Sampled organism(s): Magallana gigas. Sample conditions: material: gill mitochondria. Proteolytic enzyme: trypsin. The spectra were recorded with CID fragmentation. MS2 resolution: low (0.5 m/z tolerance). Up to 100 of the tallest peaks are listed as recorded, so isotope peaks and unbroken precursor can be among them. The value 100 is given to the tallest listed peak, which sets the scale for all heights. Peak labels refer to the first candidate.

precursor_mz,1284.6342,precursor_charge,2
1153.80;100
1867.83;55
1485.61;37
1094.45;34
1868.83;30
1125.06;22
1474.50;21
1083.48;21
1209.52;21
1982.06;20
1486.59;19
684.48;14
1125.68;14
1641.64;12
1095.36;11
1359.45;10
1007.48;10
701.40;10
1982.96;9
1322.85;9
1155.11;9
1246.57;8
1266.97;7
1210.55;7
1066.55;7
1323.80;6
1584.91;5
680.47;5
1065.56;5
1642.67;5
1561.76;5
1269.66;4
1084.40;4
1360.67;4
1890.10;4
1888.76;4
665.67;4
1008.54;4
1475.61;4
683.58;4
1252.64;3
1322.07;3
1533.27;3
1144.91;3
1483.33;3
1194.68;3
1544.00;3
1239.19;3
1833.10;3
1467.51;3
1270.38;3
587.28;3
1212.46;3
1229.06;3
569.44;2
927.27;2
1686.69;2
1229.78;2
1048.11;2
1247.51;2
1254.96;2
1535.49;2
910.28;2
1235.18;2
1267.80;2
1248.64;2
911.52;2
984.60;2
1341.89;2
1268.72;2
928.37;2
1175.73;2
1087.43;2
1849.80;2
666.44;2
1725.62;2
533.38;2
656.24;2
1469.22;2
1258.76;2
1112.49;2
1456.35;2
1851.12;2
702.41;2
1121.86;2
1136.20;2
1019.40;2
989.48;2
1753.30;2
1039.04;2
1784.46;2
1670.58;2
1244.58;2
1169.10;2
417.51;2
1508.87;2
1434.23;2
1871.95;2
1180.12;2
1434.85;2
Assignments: {"1153.80": "y22^2+", "1867.83": "y17", "1485.61": "y13", "1094.45": "y10", "1868.83": "y17 isotope", "1125.06": "y21^2+", "1474.50": "b14", "1083.48": "b11", "1209.52": "y11", "1982.06": "y18", "1486.59": "y13 isotope", "1641.64": "y15", "1095.36": "y10 isotope", "1359.45": "b13", "1007.48": "y9", "701.40": "b7", "1982.96": "y18 isotope", "1246.57": "b12", "1210.55": "y11 isotope", "1066.55": "b11-NH3", "1065.56": "b11-H2O", "1642.67": "y15 isotope", "1561.76": "b15", "1084.40": "b11 isotope", "1888.76": "b18", "1008.54": "y9 isotope", "1475.61": "b14 isotope", "587.28": "b6", "927.27": "b9", "1048.11": "y19^2+", "1247.51": "b12 isotope", "1235.18": "y23^2+", "1849.80": "y17-H2O", "702.41": "b7 isotope"}
Call: VYGPGLNPEGVYLDSPTEFTVDAK
Certainty: near certain
Mods: none
Precursor mass error: +4.2 ppm
Backbone bonds with an ion: 13 of 23